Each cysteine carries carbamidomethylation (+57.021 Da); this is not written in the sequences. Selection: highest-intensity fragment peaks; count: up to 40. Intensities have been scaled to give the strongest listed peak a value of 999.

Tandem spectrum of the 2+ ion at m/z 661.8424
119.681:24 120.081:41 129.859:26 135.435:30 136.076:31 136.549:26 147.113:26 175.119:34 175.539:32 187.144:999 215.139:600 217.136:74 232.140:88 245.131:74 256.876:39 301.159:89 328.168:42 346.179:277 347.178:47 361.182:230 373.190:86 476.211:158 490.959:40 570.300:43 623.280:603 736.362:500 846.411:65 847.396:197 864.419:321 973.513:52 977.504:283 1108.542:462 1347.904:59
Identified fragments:
m/z 120.081: imm F
m/z 175.119: y1
m/z 187.144: a2
m/z 215.139: b2
m/z 217.136: internal IM-CO
m/z 232.140: y2
m/z 245.131: internal IM
m/z 328.168: b3-H2O
m/z 346.179: b3
m/z 361.182: y3
m/z 373.190: internal MLQ
m/z 476.211: y4
m/z 570.300: b5-NH3
m/z 623.280: y5
m/z 736.362: y6
m/z 846.411: y7-H2O
m/z 847.396: y7-NH3
m/z 864.419: y7
m/z 977.504: y8
m/z 1108.542: y9
Proposed peptide: TIMLQLFDEGR
Estimated probability: 99%
Could also be: nothing close
PTMs: none
Cleavages seen: 9 of 10
Taxon: Homo sapiens

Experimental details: The sample analysed here came from Homo sapiens. Fragmentation: HCD.